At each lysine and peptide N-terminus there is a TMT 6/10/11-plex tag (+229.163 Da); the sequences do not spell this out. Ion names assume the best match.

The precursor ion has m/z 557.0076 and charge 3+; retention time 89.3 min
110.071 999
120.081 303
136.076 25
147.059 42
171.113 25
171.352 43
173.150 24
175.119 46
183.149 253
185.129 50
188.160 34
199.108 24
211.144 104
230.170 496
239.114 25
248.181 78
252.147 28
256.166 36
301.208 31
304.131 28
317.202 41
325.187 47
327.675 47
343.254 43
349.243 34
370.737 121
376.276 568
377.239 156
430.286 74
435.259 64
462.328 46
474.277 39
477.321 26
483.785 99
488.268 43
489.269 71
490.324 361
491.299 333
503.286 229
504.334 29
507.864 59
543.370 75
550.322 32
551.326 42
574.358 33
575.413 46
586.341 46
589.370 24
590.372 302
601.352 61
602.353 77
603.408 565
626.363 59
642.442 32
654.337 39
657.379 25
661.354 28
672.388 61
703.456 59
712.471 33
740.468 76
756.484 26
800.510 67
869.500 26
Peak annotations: y1 = 376.276; y2 = 491.299; y3 = 590.372; y4 = 703.456; y5 = 800.510; b1 = 377.239; b2 = 490.324; b3 = 603.408; b4 = 740.468; b4 2+ = 370.737; b5 2+ = 435.259; b6 2+ = 483.785; y2-NH3 = 474.277; a1 = 349.243; a2 = 462.328; a3 = 575.413; a4 = 712.471; int. PI-CO = 183.149; int. PI = 211.144; H immonium = 110.071; F immonium = 120.081; intact tag = 230.170
Likeliest peptide: FLLHEPIVN(deam)K
Chance of being right: 0.99
Modified residues: deamidation on N9
Error: -0.4 ppm
Backbone bonds with an ion: 9 of 9
From protein: Pescadillo homolog (PES1, O00541)
Location: 72-81
Taxon: Homo sapiens
Precursor neutral mass: 1668.001 Da
Residues the ladder does not order: none

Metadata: The sample analysed here came from Homo sapiens. Experimental condition: strain: HUDEP2; material: cells; mixed conditions: wild type and HBB knockout. Proteins were cut into peptides with trypsin. These are HCD spectra acquired on LTQ Orbitrap.